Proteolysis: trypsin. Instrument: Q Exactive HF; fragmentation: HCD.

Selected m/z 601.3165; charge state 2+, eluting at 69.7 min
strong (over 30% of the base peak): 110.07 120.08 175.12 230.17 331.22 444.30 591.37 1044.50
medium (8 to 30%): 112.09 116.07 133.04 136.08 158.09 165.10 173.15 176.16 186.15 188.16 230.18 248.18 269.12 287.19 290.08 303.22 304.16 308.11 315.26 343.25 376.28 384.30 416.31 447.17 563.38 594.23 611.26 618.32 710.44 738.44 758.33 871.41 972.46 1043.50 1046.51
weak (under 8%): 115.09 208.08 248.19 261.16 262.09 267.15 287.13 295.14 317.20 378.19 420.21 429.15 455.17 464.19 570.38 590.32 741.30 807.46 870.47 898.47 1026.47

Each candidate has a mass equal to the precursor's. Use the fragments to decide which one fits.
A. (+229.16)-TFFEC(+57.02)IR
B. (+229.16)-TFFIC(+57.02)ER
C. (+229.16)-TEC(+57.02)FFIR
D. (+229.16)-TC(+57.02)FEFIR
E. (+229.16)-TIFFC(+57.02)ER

E: (+229.16)-TIFFC(+57.02)ER. Compare the matched b and y ions: 3 for A, 7 for B, 3 for C, 3 for D and 11 for E.

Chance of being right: 0.99
Explained peaks: 112.09 -> immonium R-NH3 | 120.08 -> immonium F | 133.04 -> immonium C(cam) | 158.09 -> y1-NH3 | 175.12 -> y1 | 230.17 -> whole tag | 261.16 -> int IF | 262.09 -> int C(+57.02)E-CO | 267.15 -> int FF-CO | 287.13 -> y2-NH3 | 290.08 -> int C(+57.02)E | 295.14 -> int FF | 303.22 -> a1 | 304.16 -> y2 | 308.11 -> int FC(+57.02) | 331.22 -> b1 | 416.31 -> a2 | 444.30 -> b2 | 447.17 -> y3-NH3 | 455.17 -> int FFC(+57.02) | 464.19 -> y3 | 563.38 -> a3 | 591.37 -> b3 | 594.23 -> y4-NH3 | 611.26 -> y4 | 710.44 -> a4 | 738.44 -> b4 | 741.30 -> y5-NH3 | 758.33 -> y5 | 870.47 -> a5 | 871.41 -> y6 | 898.47 -> b5